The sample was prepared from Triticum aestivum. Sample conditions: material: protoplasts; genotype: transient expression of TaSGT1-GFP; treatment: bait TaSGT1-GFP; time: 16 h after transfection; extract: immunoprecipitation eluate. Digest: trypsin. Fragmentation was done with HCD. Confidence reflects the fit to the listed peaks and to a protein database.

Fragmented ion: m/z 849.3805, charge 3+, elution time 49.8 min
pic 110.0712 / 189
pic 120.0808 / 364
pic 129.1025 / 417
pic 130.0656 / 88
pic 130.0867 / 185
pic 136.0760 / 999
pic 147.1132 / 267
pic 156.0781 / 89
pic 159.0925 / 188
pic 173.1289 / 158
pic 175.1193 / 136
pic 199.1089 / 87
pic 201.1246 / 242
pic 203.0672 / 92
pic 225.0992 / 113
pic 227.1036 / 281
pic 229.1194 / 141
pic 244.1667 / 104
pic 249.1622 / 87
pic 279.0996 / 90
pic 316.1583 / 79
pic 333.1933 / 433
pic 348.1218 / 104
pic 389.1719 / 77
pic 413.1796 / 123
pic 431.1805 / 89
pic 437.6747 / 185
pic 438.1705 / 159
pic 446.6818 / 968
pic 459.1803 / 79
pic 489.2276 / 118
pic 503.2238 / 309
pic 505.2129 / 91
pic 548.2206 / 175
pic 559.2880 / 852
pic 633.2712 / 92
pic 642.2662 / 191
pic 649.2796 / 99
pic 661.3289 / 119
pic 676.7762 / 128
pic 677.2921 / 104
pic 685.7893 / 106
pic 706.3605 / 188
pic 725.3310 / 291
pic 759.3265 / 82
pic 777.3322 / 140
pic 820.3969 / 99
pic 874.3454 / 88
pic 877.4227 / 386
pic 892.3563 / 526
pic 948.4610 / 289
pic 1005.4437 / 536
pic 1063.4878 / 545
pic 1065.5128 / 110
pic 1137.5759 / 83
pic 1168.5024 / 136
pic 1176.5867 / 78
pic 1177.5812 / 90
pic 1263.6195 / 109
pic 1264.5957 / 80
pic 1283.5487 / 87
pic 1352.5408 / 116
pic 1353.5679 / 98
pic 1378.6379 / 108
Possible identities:
* N(deam)HSHATQDLYDSIDAGNFPEWK, highly likely
PTMs: deamidation on N1
Mass error: +2.0 ppm
Intensity explained: 86%
Order not fixed by the main ion series: N1-A5, P19-E20
Identified fragments:
y1: 147.11
y2: 333.19
y4: 559.29
y5: 706.36
y6: 820.40
y7: 877.42
y8: 948.46
y9: 1063.49
y10: 1176.59
y11: 1263.62
y12: 1378.64
b5: 548.22
b6: 649.28
b7: 777.33
b7++: 389.17
b8: 892.36
b8++: 446.68
b9: 1005.44
b9++: 503.22
b10: 1168.50
b11: 1283.55
b11++: 642.27
b12++: 685.79
y1-H2O: 129.10
y1-NH3: 130.09
b4-H2O: 459.18
b7-H2O: 759.33
b8-H2O: 874.35
b8-H2O++: 437.67
b8-NH3++: 438.17
b11-H2O++: 633.27
b12-H2O: 1352.54
b12-H2O++: 676.78
a2: 225.10
internal SI-CO: 173.13
internal PE-CO: 199.11
internal SI: 201.12
internal DS: 203.07
internal PE: 227.10
internal DL: 229.12
internal YD: 279.10
internal DSID: 431.18
imm. H: 110.07
imm. F: 120.08
imm. Y: 136.08
imm. W: 159.09
y10 M+1: 1177.58